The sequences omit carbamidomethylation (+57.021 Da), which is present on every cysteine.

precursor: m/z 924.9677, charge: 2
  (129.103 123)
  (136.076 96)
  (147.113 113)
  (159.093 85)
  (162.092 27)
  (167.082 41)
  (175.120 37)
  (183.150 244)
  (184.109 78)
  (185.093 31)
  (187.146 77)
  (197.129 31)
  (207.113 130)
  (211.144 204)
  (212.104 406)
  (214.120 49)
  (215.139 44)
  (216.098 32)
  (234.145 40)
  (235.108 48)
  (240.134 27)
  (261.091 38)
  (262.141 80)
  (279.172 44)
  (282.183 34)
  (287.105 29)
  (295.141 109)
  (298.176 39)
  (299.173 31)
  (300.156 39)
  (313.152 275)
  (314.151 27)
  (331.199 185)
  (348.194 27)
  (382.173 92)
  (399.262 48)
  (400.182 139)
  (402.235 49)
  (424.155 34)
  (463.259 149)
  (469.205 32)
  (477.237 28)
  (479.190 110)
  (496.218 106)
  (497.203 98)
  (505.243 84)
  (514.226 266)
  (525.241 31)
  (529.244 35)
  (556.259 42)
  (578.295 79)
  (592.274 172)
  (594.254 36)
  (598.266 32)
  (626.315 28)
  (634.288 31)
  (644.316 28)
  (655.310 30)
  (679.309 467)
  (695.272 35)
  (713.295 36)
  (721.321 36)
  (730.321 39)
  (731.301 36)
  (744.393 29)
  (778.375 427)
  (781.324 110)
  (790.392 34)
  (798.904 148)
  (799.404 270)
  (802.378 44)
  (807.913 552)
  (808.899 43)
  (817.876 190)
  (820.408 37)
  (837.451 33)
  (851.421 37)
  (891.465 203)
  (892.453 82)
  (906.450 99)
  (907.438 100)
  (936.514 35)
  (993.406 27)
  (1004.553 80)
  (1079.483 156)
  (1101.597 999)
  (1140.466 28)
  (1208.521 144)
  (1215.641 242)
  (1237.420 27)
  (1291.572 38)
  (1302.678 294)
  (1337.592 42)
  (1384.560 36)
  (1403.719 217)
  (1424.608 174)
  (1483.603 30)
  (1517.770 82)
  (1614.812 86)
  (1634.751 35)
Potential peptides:
  FSPNTSNPIIVSSGWDK | 0.99
PTMs: none
Elemental formula: C83H125N21O27
Mass error: +8.4 ppm
Explained intensity: 66%
Backbone bonds with an ion: 15 of 16
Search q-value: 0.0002
Protein: Small ribosomal subunit protein RACK1 (NEMVEDRAFT_v1g167953, A7S9A5)
Protein's organism: Nematostella vectensis
Measured neutral mass: 1847.921 Da
Order not shown by the fragments: G14-W15
Ion assignments: y(1)-H2O at 129.103, y(1) at 147.113, imm(W) at 159.093, int SP-H2O at 167.082, int PI-CO at 183.150, int PN-CO at 184.109, int SP at 185.093, a(2) at 207.113, int PI at 211.144, int PN at 212.104, int NT at 216.098, b(2) at 235.108, y(2) at 262.141, int PNT-H2O at 295.141, int PNT at 313.152, b(3)-H2O at 314.151, int SPNT at 400.182, y(4) at 505.243, int PNTSN at 514.226, b(5)-H2O at 529.244, y(5) at 592.274, b(6) at 634.288, y(6) at 679.309, b(7)-H2O at 730.321, b(7)-NH3 at 731.301, y(7) at 778.375, y(15)-H2O²⁺ at 798.904, y(15)-NH3²⁺ at 799.404, y(15)²⁺ at 807.913, y(16)²⁺ at 851.421, y(8) at 891.465, y(9) at 1004.553, y(10) at 1101.597, y(11) at 1215.641, y(12) at 1302.678, y(13) at 1403.719, y(14) at 1517.770, y(15) at 1614.812

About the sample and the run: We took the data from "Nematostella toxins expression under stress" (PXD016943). Biological source: Nematostella vectensis. Conditions of this sample: material: whole polyps (3 females pooled); strain: North Carolina population; treatment: control (20 °C, normal conditions). Enzyme used for proteolysis: trypsin. Instrument: Q Exactive, HCD.